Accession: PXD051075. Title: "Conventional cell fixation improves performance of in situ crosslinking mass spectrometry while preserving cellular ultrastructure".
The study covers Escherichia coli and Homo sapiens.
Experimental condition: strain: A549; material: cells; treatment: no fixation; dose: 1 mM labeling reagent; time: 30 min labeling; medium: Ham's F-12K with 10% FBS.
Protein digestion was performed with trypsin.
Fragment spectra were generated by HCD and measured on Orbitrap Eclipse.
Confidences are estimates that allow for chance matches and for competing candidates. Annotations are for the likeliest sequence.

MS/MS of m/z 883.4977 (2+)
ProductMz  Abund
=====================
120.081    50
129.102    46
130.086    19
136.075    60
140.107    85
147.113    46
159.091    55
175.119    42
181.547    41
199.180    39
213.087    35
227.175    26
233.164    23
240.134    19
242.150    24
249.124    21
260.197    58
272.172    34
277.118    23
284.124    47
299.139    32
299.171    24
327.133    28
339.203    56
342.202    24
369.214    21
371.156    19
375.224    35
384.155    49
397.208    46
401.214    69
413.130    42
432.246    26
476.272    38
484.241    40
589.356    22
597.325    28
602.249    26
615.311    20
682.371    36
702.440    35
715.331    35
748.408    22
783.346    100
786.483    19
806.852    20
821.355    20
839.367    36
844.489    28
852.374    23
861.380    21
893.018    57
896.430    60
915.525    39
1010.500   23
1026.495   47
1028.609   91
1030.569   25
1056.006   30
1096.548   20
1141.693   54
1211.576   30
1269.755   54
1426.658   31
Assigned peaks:
- 175.119: y1+
- 786.483: y6+
- 915.525: y7+
- 1028.609: y8+
- 1141.693: y9+
- 1269.755: y10+
- 327.133: b2+
- 384.155: b3+
- 299.139: a2+
- 136.075: imm. Y
Proposed peptide: YYGLQILENVIK(+56.03)TR
Confidence: 90%
Elemental formula: C82H132N20O23
Intensity explained: 20%
Backbone bonds with an ion: 8 of 13
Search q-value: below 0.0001
Protein's organism: Homo sapiens
Stretches of unproven order: N9-T13